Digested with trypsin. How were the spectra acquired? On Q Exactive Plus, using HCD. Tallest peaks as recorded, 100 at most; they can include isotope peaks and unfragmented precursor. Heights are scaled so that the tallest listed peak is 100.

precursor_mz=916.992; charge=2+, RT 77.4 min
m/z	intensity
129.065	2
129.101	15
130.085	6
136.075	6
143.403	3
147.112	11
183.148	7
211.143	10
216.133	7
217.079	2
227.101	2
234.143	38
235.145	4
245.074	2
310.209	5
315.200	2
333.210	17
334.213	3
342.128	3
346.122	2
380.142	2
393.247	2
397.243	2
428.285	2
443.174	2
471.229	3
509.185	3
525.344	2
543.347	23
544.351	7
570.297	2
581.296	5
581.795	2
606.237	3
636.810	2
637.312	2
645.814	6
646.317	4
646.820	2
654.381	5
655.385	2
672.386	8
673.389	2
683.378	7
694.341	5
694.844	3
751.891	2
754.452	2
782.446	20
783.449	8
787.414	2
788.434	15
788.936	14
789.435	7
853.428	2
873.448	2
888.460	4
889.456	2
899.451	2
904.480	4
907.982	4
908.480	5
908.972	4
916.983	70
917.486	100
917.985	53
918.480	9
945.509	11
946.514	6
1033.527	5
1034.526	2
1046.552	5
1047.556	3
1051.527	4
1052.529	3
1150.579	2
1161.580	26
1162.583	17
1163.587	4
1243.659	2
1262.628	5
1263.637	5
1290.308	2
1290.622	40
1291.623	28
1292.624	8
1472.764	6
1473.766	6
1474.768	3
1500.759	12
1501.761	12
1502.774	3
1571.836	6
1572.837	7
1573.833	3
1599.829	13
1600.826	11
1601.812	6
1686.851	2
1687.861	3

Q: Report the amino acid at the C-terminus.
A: Lysine, written K.

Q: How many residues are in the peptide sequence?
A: Its length is 17 residues.

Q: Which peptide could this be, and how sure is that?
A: AADGRVLVYTDEPLVSK
Posterior probability: 99%
Not ruled out: n/a

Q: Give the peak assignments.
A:
129.10,y1-H2O
130.09,y1-NH3
136.08,imm Y
147.11,y1
183.15,PL-CO internal
211.14,PL internal
216.13,y2-H2O
217.08,TD internal
227.10,EP internal
234.14,y2
235.15,y2 isotope
245.07,DE internal
310.21,PLV internal
315.20,y3-H2O
333.21,y3
334.21,y3 isotope
342.13,DEP internal
346.12,TDE internal
380.14,YTD internal
397.24,PLVS internal
428.29,y4-H2O
443.17,TDEP internal
471.23,b5
509.19,YTDE internal
543.35,y5
544.35,y5 isotope
570.30,b6
581.30,b11++
581.80,b11++ isotope
636.81,b12-H2O++
637.31,b12-H2O++ isotope
645.81,b12++
646.32,b12++ isotope
646.82,b12++ 2nd isotope
654.38,y6-H2O
655.39,a7
672.39,y6
673.39,y6 isotope
683.38,b7
694.34,b13++
694.84,b13++ isotope
754.45,a8
782.45,b8
783.45,b8 isotope
787.41,y7
788.43,y14++
788.94,y14++ isotope
789.44,y14++ 2nd isotope
888.46,y8
889.46,y8 isotope
907.98,parent-H2O++
908.48,parent-NH3++
916.98,parent++
917.49,parent++ isotope
917.99,parent++ 2nd isotope
918.48,parent++ 3rd isotope
945.51,b9
946.51,b9 isotope
1046.55,b10
1047.56,b10 isotope
1051.53,y9
1052.53,y9 isotope
1150.58,y10
1161.58,b11
1162.58,b11 isotope
1163.59,b11 2nd isotope
1262.63,a12
1263.64,a12 isotope
1290.62,b12
1291.62,b12 isotope
1292.62,b12 2nd isotope
1472.76,a14
1473.77,a14 isotope
1474.77,a14 2nd isotope
1500.76,b14
1501.76,b14 isotope
1502.77,b14 2nd isotope
1571.84,a15
1572.84,a15 isotope
1573.83,a15 2nd isotope
1599.83,b15
1600.83,b15 isotope
1686.85,b16
1687.86,b16 isotope

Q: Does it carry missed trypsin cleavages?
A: Missed after R5; count 1.

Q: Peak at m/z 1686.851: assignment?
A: The m/z 1686.851 peak is b16, meaning the first 16 residues (AADGRVLVYTDEPLVS), charge 1+.

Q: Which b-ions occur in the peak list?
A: b5, b6, b7, b8, b9, b10, b11, b12, b13, b14, b15 and b16.

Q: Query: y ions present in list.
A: y1, y2, y3, y5, y6, y7, y8, y9, y10 and y14.